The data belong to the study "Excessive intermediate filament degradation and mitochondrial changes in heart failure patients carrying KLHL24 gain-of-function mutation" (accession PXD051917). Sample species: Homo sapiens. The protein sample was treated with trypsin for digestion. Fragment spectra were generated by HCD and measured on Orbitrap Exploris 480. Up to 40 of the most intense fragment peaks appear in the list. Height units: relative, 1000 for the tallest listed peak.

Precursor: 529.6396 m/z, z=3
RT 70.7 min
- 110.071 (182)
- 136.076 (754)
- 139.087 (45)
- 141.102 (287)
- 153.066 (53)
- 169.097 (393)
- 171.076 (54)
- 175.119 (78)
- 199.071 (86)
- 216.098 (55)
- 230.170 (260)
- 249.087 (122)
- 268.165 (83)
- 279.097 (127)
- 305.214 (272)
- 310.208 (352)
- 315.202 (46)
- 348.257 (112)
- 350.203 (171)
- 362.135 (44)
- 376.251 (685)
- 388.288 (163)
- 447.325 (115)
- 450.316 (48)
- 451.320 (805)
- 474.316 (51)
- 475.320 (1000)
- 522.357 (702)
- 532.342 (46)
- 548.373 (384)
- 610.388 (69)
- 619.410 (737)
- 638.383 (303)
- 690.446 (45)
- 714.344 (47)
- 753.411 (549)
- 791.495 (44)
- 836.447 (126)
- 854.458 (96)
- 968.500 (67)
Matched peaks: 451.320: y1, 522.357: y2, 619.410: y3, 310.208: y3++, 376.251: b1, 475.320: b2, 638.383: b3, 753.411: b4, 854.458: b5, 968.500: b6, 836.447: b5-H2O, 348.257: a1, 447.325: a2, 610.388: a3, 141.102: internal PA-CO, 169.097: internal PA, 216.098: internal TN, 279.097: internal YD, 136.076: imm(Y), 305.214: intact tag
Top candidate: (tmtpro)-AVYDTNPAK(tmtpro), probability 0.99
Monoisotopic mass: 1585.8961 Da; Cleavages seen: 8 of 8; Source protein: Glycolipid transfer protein (GLTP, Q9NZD2); Position in protein: 58-66; Protein's organism: Homo sapiens; Precursor neutral mass: 1585.897 Da